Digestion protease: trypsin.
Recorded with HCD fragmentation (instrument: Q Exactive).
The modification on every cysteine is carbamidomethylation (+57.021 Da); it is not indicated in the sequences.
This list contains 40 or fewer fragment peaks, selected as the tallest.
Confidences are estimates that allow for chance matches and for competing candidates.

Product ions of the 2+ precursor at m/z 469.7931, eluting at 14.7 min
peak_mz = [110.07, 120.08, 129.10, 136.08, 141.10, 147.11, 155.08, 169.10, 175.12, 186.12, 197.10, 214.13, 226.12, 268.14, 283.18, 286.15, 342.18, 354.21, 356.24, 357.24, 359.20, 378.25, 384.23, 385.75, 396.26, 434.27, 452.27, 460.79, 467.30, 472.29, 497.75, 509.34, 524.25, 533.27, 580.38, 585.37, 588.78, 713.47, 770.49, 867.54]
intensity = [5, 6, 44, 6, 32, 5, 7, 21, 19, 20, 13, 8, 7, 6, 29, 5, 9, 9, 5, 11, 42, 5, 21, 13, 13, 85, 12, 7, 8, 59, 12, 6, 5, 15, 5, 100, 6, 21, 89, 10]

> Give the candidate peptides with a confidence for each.
APGKIIPSR (0.99)

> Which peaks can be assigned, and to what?
y1: 175.12
y3: 359.20
y4: 472.29
y5: 585.37
y6: 713.47
y6++: 357.24
y7: 770.49
y7++: 385.75
y8: 867.54
y8++: 434.27
b2: 169.10
b3: 226.12
b4: 354.21
b5: 467.30
b6: 580.38
y3-NH3: 342.18
a2: 141.10
parent-H2O++: 460.79
int. PG: 155.08
int. GK: 186.12
int. PGK: 283.18
int. PGKI: 396.26
int. PGKII: 509.34

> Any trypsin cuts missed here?
1 altogether: after K4.